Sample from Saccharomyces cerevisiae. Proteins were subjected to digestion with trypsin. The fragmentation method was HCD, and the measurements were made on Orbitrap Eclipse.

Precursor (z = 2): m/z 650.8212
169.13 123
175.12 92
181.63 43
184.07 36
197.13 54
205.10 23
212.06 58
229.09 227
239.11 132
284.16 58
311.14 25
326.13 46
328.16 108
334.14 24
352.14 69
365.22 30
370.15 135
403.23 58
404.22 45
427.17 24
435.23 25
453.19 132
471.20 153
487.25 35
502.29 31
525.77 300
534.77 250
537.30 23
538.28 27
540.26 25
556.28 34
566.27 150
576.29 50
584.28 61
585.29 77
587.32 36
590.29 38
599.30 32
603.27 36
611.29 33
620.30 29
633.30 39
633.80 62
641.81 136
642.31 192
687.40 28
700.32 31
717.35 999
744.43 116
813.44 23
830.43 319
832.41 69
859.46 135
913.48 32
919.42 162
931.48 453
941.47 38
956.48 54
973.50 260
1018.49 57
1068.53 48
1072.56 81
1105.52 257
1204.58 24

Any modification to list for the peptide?
None to report.

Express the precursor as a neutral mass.
With 1.00728 as the proton mass, (m/z − 1.00728) × 2 = 1299.628 Da.

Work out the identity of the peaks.
175.12 (y1+), 404.22 (y3+), 620.30 (y5+), 717.35 (y6+), 830.43 (y7+), 931.48 (y8+), 1068.53 (y9+), 534.77 (y9++), 585.29 (y10++), 370.15 (b3+), 471.20 (b4+), 584.28 (b5+), 603.27 (y5-NH3+), 700.32 (y6-NH3+), 525.77 (y9-H2O++), 576.29 (y10-H2O++), 352.14 (b3-H2O+), 453.19 (b4-H2O+), 566.27 (b5-H2O+), 205.10 (a2+), 641.81 (precursor-H2O++), 239.11 (internal-TH), 642.31 (precursor-H2O++ isotope)

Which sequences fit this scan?
MTHTLPSEQTR, 90%

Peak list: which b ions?
b3, b4 and b5.

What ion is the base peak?
The m/z 717.35 peak is y6+, meaning the last 6 residues (PSEQTR), charge 1+.